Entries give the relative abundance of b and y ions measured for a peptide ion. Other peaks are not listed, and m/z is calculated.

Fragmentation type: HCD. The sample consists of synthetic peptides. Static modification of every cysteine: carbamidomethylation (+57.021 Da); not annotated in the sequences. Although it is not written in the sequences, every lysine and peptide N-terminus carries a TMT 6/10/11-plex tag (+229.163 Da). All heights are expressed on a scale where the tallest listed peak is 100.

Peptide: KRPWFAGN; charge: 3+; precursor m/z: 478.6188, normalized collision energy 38
[
133.061 / 100 = y1
190.082 / 37 = y2
261.119 / 5 = y3
294.218 / 10 = b1²⁺
372.268 / 22 = b2²⁺
420.795 / 21 = b3²⁺
513.834 / 44 = b4²⁺
587.368 / 68 = b5²⁺
622.887 / 38 = b6²⁺
651.398 / 52 = b7²⁺
]

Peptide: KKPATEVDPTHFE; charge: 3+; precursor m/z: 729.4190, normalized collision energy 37
[
148.060 / 4 = y1
294.218 / 2 = b1²⁺
295.129 / 9 = y2
432.188 / 14 = y3
472.847 / 7 = b2²⁺
521.373 / 1 = b3²⁺
556.892 / 4 = b4²⁺
587.428 / 9 = b1
607.415 / 5 = b5²⁺
630.288 / 6 = y5
671.937 / 31 = b6²⁺
721.471 / 10 = b7²⁺
778.984 / 100 = b8²⁺
827.511 / 5 = b9²⁺
878.035 / 11 = b10²⁺
944.686 / 3 = b2
]

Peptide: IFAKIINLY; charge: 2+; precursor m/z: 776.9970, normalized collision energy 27
[
295.165 / 2 = y2
343.254 / 18 = b1
409.208 / 1 = y3
459.812 / 7 = b4²⁺
490.323 / 6 = b2
516.354 / 21 = b5²⁺
561.360 / 4 = b3
572.897 / 55 = b6²⁺
629.918 / 68 = b7²⁺
635.376 / 1 = y5
686.460 / 100 = b8²⁺
918.618 / 3 = b4
992.634 / 4 = y6
1031.702 / 6 = b5
1063.671 / 9 = y7
1144.786 / 6 = b6
1210.740 / 28 = y8
1258.829 / 2 = b7
]

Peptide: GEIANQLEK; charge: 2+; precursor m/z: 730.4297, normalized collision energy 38
[
287.192 / 18 = b1
376.276 / 73 = y1
416.234 / 100 = b2
505.318 / 39 = y2
529.318 / 50 = b3
600.355 / 39 = b4
618.402 / 28 = y3
714.398 / 29 = b5
746.461 / 15 = y4
842.457 / 39 = b6
860.504 / 21 = y5
931.541 / 26 = y6
955.541 / 17 = b7
1044.625 / 10 = y7
1084.584 / 17 = b8
1173.668 / 3 = y8
]

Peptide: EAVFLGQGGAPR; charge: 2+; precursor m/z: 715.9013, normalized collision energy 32
[
175.119 / 20 = y1
272.172 / 31 = y2
343.209 / 6 = y3
359.213 / 91 = b1
400.230 / 7 = y4
430.250 / 81 = b2
457.252 / 18 = y5
529.318 / 97 = b3
585.310 / 7 = y6
642.332 / 58 = y7
676.387 / 90 = b4
755.416 / 43 = y8
789.471 / 69 = b5
846.492 / 33 = b6
902.484 / 92 = y9
974.551 / 22 = b7
1001.553 / 52 = y10
1072.590 / 100 = y11
1088.594 / 33 = b9
1159.631 / 48 = b10
1256.684 / 16 = b11
]

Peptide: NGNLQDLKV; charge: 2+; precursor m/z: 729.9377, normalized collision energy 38
[
344.213 / 29 = b1
401.235 / 12 = b2
475.344 / 33 = y2
515.278 / 42 = b3
588.428 / 88 = y3
628.362 / 29 = b4
671.398 / 50 = b8²⁺
703.455 / 25 = y4
756.420 / 21 = b5
831.514 / 25 = y5
871.447 / 100 = b6
944.598 / 12 = y6
984.531 / 12 = b7
1115.662 / 17 = y8
]

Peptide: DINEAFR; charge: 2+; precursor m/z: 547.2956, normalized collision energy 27
[
175.119 / 100 = y1
322.187 / 9 = y2
345.197 / 53 = b1
393.224 / 84 = y3
458.281 / 14 = b2
522.267 / 5 = y4
572.324 / 27 = b3
636.310 / 11 = y5
701.367 / 88 = b4
749.394 / 40 = y6
772.404 / 75 = b5
919.472 / 38 = b6
]